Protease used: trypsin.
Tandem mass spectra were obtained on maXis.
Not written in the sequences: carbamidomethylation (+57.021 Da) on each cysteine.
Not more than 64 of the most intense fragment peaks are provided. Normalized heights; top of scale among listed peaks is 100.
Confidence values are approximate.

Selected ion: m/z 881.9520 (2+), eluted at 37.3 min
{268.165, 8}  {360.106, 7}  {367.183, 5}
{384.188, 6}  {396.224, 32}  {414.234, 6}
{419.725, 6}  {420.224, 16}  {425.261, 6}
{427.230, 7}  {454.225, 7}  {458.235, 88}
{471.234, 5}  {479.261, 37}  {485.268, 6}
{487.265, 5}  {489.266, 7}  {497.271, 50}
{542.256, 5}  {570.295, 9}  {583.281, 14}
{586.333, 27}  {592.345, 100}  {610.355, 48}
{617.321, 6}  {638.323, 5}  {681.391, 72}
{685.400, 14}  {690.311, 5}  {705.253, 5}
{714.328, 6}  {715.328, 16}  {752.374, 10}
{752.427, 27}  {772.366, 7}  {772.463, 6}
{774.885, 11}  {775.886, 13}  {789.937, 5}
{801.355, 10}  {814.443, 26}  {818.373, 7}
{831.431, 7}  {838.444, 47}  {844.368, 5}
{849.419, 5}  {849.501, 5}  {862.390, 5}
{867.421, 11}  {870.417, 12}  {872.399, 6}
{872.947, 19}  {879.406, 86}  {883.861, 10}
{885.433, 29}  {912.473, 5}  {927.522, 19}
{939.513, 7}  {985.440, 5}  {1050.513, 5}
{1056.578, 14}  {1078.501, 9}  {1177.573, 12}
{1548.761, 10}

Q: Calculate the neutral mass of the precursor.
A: 1761.889 Da, the result of (m/z minus 1.00728) times 2.

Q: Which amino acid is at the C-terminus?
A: R (arginine).

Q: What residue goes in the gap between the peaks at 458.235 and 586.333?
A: The spacing of 128.098 matches lysine (K), whose residue mass is 128.095.

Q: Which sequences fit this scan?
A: {"TLSGSNFEIEVKPADR": "very strong, 99%"}

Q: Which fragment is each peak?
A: y4 (458.235), y5 (586.333), y6 (685.400), y7 (814.443), y8 (927.522), y9 (1056.578), y14 (1548.761), y14++ (774.885), y15++ (831.431), b10 (1078.501), b11 (1177.573), b6-H2O (542.256), b7-NH3 (690.311), b8-H2O (818.373), a10 (1050.513), precursor-H2O++ (872.947)

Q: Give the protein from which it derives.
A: Ubiquitin receptor RAD23 (AXX17_At5g35790, A0A178UR87), residues 7 to 22.

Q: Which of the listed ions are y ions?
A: y4, y5, y6, y7, y8, y9, y14 and y15.

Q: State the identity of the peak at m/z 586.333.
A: m/z 586.333 is labelled y5, which refers to the last 5 residues (KPADR), charge 1+.